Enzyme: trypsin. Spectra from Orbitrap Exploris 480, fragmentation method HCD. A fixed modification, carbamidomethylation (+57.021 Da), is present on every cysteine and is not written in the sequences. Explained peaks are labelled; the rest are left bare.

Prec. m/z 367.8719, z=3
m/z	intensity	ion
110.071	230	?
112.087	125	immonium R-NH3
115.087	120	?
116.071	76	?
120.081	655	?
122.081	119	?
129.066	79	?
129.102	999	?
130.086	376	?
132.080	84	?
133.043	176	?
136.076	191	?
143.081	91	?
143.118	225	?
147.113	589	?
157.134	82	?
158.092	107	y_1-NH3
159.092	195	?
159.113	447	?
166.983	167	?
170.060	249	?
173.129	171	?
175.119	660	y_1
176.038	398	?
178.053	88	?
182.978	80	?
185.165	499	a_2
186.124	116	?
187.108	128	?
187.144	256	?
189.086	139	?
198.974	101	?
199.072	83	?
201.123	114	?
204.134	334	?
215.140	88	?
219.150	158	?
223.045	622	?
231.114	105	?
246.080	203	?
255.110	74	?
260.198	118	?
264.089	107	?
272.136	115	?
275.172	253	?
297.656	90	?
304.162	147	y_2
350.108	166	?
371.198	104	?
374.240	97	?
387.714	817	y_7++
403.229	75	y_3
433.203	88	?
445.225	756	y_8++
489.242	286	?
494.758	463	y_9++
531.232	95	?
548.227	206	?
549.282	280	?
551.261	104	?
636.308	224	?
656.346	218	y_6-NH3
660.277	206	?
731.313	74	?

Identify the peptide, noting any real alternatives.
- LVDTGGRVER: 0.99

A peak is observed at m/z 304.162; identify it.
m/z 304.162 = y_2; the last 2 residues (ER), charge 1+.

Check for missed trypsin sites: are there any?
1 left uncut: after R7.